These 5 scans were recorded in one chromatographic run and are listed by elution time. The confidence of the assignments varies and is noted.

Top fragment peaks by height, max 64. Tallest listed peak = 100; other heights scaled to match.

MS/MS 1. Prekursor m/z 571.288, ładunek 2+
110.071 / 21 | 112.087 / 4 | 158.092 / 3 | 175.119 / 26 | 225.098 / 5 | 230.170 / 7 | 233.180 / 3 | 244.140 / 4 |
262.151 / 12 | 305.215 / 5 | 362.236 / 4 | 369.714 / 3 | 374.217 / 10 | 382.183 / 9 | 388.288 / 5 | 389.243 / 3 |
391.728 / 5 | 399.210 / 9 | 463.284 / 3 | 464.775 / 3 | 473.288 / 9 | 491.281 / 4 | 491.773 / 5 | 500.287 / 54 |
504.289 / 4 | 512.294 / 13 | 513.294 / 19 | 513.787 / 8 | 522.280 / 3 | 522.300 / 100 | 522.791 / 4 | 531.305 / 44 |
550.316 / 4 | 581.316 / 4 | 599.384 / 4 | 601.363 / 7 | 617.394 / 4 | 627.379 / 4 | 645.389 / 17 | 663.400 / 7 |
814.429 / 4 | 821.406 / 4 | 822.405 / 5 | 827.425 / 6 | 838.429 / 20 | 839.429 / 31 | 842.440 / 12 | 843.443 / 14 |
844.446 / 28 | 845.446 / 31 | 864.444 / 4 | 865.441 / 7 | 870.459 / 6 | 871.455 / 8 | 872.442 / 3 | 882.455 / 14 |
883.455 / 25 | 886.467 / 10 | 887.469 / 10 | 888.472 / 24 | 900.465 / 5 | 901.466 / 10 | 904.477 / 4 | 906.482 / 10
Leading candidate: [+304.2071]-GTS[+79.9663]LHSR (almost certain, 98%)
Protein's organism: Homo sapiens | Order not shown by the fragments: none
Ions assigned:
110.071 / 21 "H immonium" | 112.087 / 4 "R-NH3 immonium" | 158.092 / 3 "y1-NH3" | 175.119 / 26 "y1" | 225.098 / 5 "unassigned" | 230.170 / 7 "unassigned" | 233.180 / 3 "unassigned" | 244.140 / 4 "y2-H2O" |
262.151 / 12 "y2" | 305.215 / 5 "cleaved tag" | 362.236 / 4 "b1" | 369.714 / 3 "unassigned" | 374.217 / 10 "unassigned" | 382.183 / 9 "y3-NH3" | 388.288 / 5 "unassigned" | 389.243 / 3 "unassigned" |
391.728 / 5 "b5-H3PO4++" | 399.210 / 9 "y3" | 463.284 / 3 "b2" | 464.775 / 3 "unassigned" | 473.288 / 9 "unassigned" | 491.281 / 4 "unassigned" | 491.773 / 5 "unassigned" | 500.287 / 54 "unassigned" |
504.289 / 4 "unassigned" | 512.294 / 13 "y4" | 513.294 / 19 "unassigned" | 513.787 / 8 "unassigned" | 522.280 / 3 "unassigned" | 522.300 / 100 "precursor-H3PO4++" | 522.791 / 4 "unassigned" | 531.305 / 44 "unassigned" |
550.316 / 4 "unassigned" | 581.316 / 4 "y5-H3PO4" | 599.384 / 4 "unassigned" | 601.363 / 7 "unassigned" | 617.394 / 4 "unassigned" | 627.379 / 4 "unassigned" | 645.389 / 17 "b4-H3PO4" | 663.400 / 7 "unassigned" |
814.429 / 4 "unassigned" | 821.406 / 4 "unassigned" | 822.405 / 5 "unassigned" | 827.425 / 6 "unassigned" | 838.429 / 20 "unassigned" | 839.429 / 31 "unassigned" | 842.440 / 12 "unassigned" | 843.443 / 14 "unassigned" |
844.446 / 28 "unassigned" | 845.446 / 31 "unassigned" | 864.444 / 4 "unassigned" | 865.441 / 7 "unassigned" | 870.459 / 6 "unassigned" | 871.455 / 8 "unassigned" | 872.442 / 3 "unassigned" | 882.455 / 14 "unassigned" |
883.455 / 25 "unassigned" | 886.467 / 10 "unassigned" | 887.469 / 10 "unassigned" | 888.472 / 24 "unassigned" | 900.465 / 5 "unassigned" | 901.466 / 10 "unassigned" | 904.477 / 4 "unassigned" | 906.482 / 10 "unassigned"

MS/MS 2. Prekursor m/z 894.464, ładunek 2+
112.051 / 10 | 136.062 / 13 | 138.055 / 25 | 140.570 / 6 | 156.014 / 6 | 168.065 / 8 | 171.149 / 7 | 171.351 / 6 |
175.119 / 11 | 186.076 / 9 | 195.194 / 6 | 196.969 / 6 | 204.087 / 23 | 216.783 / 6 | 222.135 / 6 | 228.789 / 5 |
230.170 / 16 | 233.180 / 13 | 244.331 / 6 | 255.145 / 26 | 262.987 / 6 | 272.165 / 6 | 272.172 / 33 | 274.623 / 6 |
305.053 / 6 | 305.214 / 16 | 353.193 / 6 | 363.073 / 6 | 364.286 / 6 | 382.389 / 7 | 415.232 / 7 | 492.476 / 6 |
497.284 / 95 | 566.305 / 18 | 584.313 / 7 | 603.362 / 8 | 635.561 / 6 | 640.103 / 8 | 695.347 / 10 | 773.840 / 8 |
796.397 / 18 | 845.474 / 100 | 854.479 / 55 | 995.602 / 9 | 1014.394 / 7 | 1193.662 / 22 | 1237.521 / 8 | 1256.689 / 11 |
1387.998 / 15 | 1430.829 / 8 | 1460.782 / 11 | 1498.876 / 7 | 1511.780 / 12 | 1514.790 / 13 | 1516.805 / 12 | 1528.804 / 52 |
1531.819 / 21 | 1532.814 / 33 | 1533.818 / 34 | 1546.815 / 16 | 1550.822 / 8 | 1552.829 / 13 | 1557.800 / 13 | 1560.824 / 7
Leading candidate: [+304.2071]-EK[+304.2071]EES[+79.9663]PQPR (almost certain, 99%)
Protein's organism: Homo sapiens | Order not shown by the fragments: E1-E3, E4-S5, P6-Q7
Ions assigned:
112.051 / 10 "unassigned" | 136.062 / 13 "unassigned" | 138.055 / 25 "unassigned" | 140.570 / 6 "unassigned" | 156.014 / 6 "unassigned" | 168.065 / 8 "unassigned" | 171.149 / 7 "unassigned" | 171.351 / 6 "unassigned" |
175.119 / 11 "y1" | 186.076 / 9 "unassigned" | 195.194 / 6 "unassigned" | 196.969 / 6 "unassigned" | 204.087 / 23 "unassigned" | 216.783 / 6 "unassigned" | 222.135 / 6 "unassigned" | 228.789 / 5 "unassigned" |
230.170 / 16 "unassigned" | 233.180 / 13 "unassigned" | 244.331 / 6 "unassigned" | 255.145 / 26 "y2-NH3" | 262.987 / 6 "unassigned" | 272.165 / 6 "unassigned" | 272.172 / 33 "y2" | 274.623 / 6 "unassigned" |
305.053 / 6 "unassigned" | 305.214 / 16 "cleaved tag" | 353.193 / 6 "unassigned" | 363.073 / 6 "unassigned" | 364.286 / 6 "unassigned" | 382.389 / 7 "unassigned" | 415.232 / 7 "unassigned" | 492.476 / 6 "unassigned" |
497.284 / 95 "y4" | 566.305 / 18 "y5-H3PO4" | 584.313 / 7 "unassigned" | 603.362 / 8 "unassigned" | 635.561 / 6 "unassigned" | 640.103 / 8 "unassigned" | 695.347 / 10 "y6-H3PO4" | 773.840 / 8 "unassigned" |
796.397 / 18 "unassigned" | 845.474 / 100 "precursor-H3PO4++" | 854.479 / 55 "unassigned" | 995.602 / 9 "b3" | 1014.394 / 7 "unassigned" | 1193.662 / 22 "b5-H3PO4" | 1237.521 / 8 "unassigned" | 1256.689 / 11 "y8-H3PO4" |
1387.998 / 15 "unassigned" | 1430.829 / 8 "unassigned" | 1460.782 / 11 "unassigned" | 1498.876 / 7 "unassigned" | 1511.780 / 12 "unassigned" | 1514.790 / 13 "unassigned" | 1516.805 / 12 "unassigned" | 1528.804 / 52 "unassigned" |
1531.819 / 21 "unassigned" | 1532.814 / 33 "unassigned" | 1533.818 / 34 "unassigned" | 1546.815 / 16 "unassigned" | 1550.822 / 8 "unassigned" | 1552.829 / 13 "unassigned" | 1557.800 / 13 "unassigned" | 1560.824 / 7 "unassigned"

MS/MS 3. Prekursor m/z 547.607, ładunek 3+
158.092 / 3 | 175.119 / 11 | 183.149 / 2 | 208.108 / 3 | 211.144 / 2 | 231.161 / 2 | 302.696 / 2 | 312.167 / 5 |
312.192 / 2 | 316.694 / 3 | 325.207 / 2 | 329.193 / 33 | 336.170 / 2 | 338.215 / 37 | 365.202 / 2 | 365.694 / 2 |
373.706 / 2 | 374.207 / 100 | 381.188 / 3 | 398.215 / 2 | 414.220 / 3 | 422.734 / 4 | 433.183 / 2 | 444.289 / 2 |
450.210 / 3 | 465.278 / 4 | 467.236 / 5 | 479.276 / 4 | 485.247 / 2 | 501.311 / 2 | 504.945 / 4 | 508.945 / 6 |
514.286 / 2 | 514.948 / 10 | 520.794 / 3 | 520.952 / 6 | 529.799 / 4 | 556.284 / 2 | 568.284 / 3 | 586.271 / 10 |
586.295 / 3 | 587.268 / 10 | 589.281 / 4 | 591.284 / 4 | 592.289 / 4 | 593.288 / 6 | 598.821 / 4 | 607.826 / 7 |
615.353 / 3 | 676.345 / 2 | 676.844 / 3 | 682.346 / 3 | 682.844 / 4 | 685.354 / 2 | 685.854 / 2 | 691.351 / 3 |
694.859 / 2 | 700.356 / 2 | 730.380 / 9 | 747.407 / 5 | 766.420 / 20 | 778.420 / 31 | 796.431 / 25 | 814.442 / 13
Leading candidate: [+304.2071]-RGNDPLTSS[+79.9663]PGR (highly likely, 85%); [+304.2071]-RGNDPLTS[+79.9663]SPGR (less likely, 5%)
The site of the modification is ambiguous.
Protein's organism: Homo sapiens | Order not shown by the fragments: G2-N3, S8-S9, P10-G11
Ions assigned for the first candidate:
158.092 / 3 "y1-NH3" | 175.119 / 11 "y1" | 183.149 / 2 "PL-CO internal" | 208.108 / 3 "unassigned" | 211.144 / 2 "PL internal" | 231.161 / 2 "b1++" | 302.696 / 2 "unassigned" | 312.167 / 5 "y3-NH3" |
312.192 / 2 "PLT internal" | 316.694 / 3 "b3++" | 325.207 / 2 "unassigned" | 329.193 / 33 "y3" | 336.170 / 2 "unassigned" | 338.215 / 37 "unassigned" | 365.202 / 2 "b4-H2O++" | 365.694 / 2 "b4-NH3++" |
373.706 / 2 "unassigned" | 374.207 / 100 "b4++" | 381.188 / 3 "unassigned" | 398.215 / 2 "y4-H3PO4" | 414.220 / 3 "b5-NH3++" | 422.734 / 4 "b5++" | 433.183 / 2 "unassigned" | 444.289 / 2 "unassigned" |
450.210 / 3 "unassigned" | 465.278 / 4 "unassigned" | 467.236 / 5 "unassigned" | 479.276 / 4 "b6++" | 485.247 / 2 "y5-H3PO4" | 501.311 / 2 "b2-NH3" | 504.945 / 4 "unassigned" | 508.945 / 6 "unassigned" |
514.286 / 2 "unassigned" | 514.948 / 10 "precursor-H3PO4+++" | 520.794 / 3 "b7-H2O++" | 520.952 / 6 "unassigned" | 529.799 / 4 "b7++" | 556.284 / 2 "unassigned" | 568.284 / 3 "unassigned" | 586.271 / 10 "unassigned" |
586.295 / 3 "y6-H3PO4" | 587.268 / 10 "unassigned" | 589.281 / 4 "unassigned" | 591.284 / 4 "unassigned" | 592.289 / 4 "unassigned" | 593.288 / 6 "unassigned" | 598.821 / 4 "unassigned" | 607.826 / 7 "b9-H3PO4++" |
615.353 / 3 "b3-NH3" | 676.345 / 2 "unassigned" | 676.844 / 3 "unassigned" | 682.346 / 3 "unassigned" | 682.844 / 4 "unassigned" | 685.354 / 2 "unassigned" | 685.854 / 2 "unassigned" | 691.351 / 3 "unassigned" |
694.859 / 2 "unassigned" | 700.356 / 2 "unassigned" | 730.380 / 9 "b4-NH3" | 747.407 / 5 "b4" | 766.420 / 20 "unassigned" | 778.420 / 31 "unassigned" | 796.431 / 25 "y8-H3PO4" | 814.442 / 13 "unassigned"

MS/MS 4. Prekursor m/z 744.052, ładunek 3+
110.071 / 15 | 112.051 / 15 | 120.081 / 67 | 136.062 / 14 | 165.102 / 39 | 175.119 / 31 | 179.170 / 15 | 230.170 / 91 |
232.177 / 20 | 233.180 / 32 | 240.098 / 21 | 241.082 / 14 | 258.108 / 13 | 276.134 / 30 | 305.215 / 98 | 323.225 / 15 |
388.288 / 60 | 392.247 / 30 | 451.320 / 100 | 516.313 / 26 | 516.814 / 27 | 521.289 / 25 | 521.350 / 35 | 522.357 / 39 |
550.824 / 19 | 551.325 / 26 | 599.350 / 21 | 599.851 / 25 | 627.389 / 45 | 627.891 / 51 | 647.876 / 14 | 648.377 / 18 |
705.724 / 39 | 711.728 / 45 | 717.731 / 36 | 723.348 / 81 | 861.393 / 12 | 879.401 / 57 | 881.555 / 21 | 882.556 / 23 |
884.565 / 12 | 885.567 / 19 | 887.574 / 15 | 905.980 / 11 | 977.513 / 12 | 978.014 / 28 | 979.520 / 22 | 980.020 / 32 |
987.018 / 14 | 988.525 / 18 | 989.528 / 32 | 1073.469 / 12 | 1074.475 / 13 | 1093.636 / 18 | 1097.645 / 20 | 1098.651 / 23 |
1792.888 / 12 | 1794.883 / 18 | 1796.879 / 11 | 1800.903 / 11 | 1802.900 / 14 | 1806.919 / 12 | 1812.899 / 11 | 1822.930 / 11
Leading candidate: [+304.2071]-SESDSS[+79.9663]PDSK[+304.2071]AK[+304.2071] (more likely than not, 75%); [+304.2071]-SESDS[+79.9663]SPDSK[+304.2071]AK[+304.2071] (less likely, 20%)
The site of the modification is ambiguous.
Protein's organism: Homo sapiens
Ions assigned for the first candidate:
110.071 / 15 "unassigned" | 112.051 / 15 "unassigned" | 120.081 / 67 "unassigned" | 136.062 / 14 "unassigned" | 165.102 / 39 "unassigned" | 175.119 / 31 "unassigned" | 179.170 / 15 "unassigned" | 230.170 / 91 "unassigned" |
232.177 / 20 "unassigned" | 233.180 / 32 "unassigned" | 240.098 / 21 "unassigned" | 241.082 / 14 "unassigned" | 258.108 / 13 "unassigned" | 276.134 / 30 "unassigned" | 305.215 / 98 "cleaved tag" | 323.225 / 15 "unassigned" |
388.288 / 60 "unassigned" | 392.247 / 30 "b1" | 451.320 / 100 "y1" | 516.313 / 26 "unassigned" | 516.814 / 27 "unassigned" | 521.289 / 25 "b2" | 521.350 / 35 "y4++" | 522.357 / 39 "y2" |
550.824 / 19 "unassigned" | 551.325 / 26 "unassigned" | 599.350 / 21 "unassigned" | 599.851 / 25 "unassigned" | 627.389 / 45 "y6++" | 627.891 / 51 "y6++ isotope" | 647.876 / 14 "unassigned" | 648.377 / 18 "unassigned" |
705.724 / 39 "unassigned" | 711.728 / 45 "unassigned" | 717.731 / 36 "unassigned" | 723.348 / 81 "b4" | 861.393 / 12 "unassigned" | 879.401 / 57 "b6-H3PO4" | 881.555 / 21 "unassigned" | 882.556 / 23 "unassigned" |
884.565 / 12 "unassigned" | 885.567 / 19 "unassigned" | 887.574 / 15 "unassigned" | 905.980 / 11 "unassigned" | 977.513 / 12 "unassigned" | 978.014 / 28 "unassigned" | 979.520 / 22 "unassigned" | 980.020 / 32 "unassigned" |
987.018 / 14 "unassigned" | 988.525 / 18 "unassigned" | 989.528 / 32 "unassigned" | 1073.469 / 12 "unassigned" | 1074.475 / 13 "unassigned" | 1093.636 / 18 "unassigned" | 1097.645 / 20 "unassigned" | 1098.651 / 23 "unassigned" |
1792.888 / 12 "unassigned" | 1794.883 / 18 "unassigned" | 1796.879 / 11 "unassigned" | 1800.903 / 11 "unassigned" | 1802.900 / 14 "unassigned" | 1806.919 / 12 "unassigned" | 1812.899 / 11 "unassigned" | 1822.930 / 11 "unassigned"

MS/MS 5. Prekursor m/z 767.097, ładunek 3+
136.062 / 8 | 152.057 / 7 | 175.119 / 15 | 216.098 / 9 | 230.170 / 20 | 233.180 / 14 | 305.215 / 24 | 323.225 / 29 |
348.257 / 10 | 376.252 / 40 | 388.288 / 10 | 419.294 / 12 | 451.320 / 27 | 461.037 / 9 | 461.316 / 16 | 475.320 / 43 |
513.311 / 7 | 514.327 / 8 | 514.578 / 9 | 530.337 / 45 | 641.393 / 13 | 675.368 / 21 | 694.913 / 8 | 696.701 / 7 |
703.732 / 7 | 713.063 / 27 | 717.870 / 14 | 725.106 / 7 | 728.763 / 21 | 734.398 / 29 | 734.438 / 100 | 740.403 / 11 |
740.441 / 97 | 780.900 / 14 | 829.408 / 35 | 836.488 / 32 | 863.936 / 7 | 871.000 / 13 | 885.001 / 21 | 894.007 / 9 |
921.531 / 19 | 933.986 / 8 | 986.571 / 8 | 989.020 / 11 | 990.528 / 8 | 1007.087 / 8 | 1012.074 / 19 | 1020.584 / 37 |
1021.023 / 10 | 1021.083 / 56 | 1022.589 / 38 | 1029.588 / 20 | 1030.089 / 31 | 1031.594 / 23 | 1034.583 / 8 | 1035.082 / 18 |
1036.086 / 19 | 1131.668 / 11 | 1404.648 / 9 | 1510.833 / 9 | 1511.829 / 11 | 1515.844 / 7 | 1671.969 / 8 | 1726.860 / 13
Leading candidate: [+304.2071]-RS[+79.9663]PVSTRPLPSASQK[+304.2071] (highly likely, 90%)
Protein's organism: Homo sapiens | Order not shown by the fragments: P3-S5, T6-R7, P8-L9, P10-Q14
Ions assigned:
136.062 / 8 "unassigned" | 152.057 / 7 "unassigned" | 175.119 / 15 "unassigned" | 216.098 / 9 "unassigned" | 230.170 / 20 "unassigned" | 233.180 / 14 "unassigned" | 305.215 / 24 "cleaved tag" | 323.225 / 29 "unassigned" |
348.257 / 10 "unassigned" | 376.252 / 40 "unassigned" | 388.288 / 10 "unassigned" | 419.294 / 12 "unassigned" | 451.320 / 27 "y1" | 461.037 / 9 "unassigned" | 461.316 / 16 "b1" | 475.320 / 43 "unassigned" |
513.311 / 7 "unassigned" | 514.327 / 8 "unassigned" | 514.578 / 9 "unassigned" | 530.337 / 45 "b2-H3PO4" | 641.393 / 13 "unassigned" | 675.368 / 21 "unassigned" | 694.913 / 8 "y10++" | 696.701 / 7 "unassigned" |
703.732 / 7 "unassigned" | 713.063 / 27 "unassigned" | 717.870 / 14 "unassigned" | 725.106 / 7 "unassigned" | 728.763 / 21 "unassigned" | 734.398 / 29 "unassigned" | 734.438 / 100 "precursor-H3PO4+++" | 740.403 / 11 "unassigned" |
740.441 / 97 "unassigned" | 780.900 / 14 "unassigned" | 829.408 / 35 "unassigned" | 836.488 / 32 "y13++" | 863.936 / 7 "unassigned" | 871.000 / 13 "y14-H3PO4++" | 885.001 / 21 "unassigned" | 894.007 / 9 "unassigned" |
921.531 / 19 "y6" | 933.986 / 8 "unassigned" | 986.571 / 8 "unassigned" | 989.020 / 11 "unassigned" | 990.528 / 8 "unassigned" | 1007.087 / 8 "unassigned" | 1012.074 / 19 "unassigned" | 1020.584 / 37 "unassigned" |
1021.023 / 10 "unassigned" | 1021.083 / 56 "unassigned" | 1022.589 / 38 "unassigned" | 1029.588 / 20 "unassigned" | 1030.089 / 31 "unassigned" | 1031.594 / 23 "unassigned" | 1034.583 / 8 "unassigned" | 1035.082 / 18 "unassigned" |
1036.086 / 19 "unassigned" | 1131.668 / 11 "y8" | 1404.648 / 9 "unassigned" | 1510.833 / 9 "unassigned" | 1511.829 / 11 "unassigned" | 1515.844 / 7 "unassigned" | 1671.969 / 8 "y13" | 1726.860 / 13 "unassigned"

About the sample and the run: Material from Homo sapiens was analysed. Recorded for this sample: material: cortical organoids. Digestion was done with trypsin. Mass spectrometer: Orbitrap Fusion Lumos. Fragmentation method: HCD.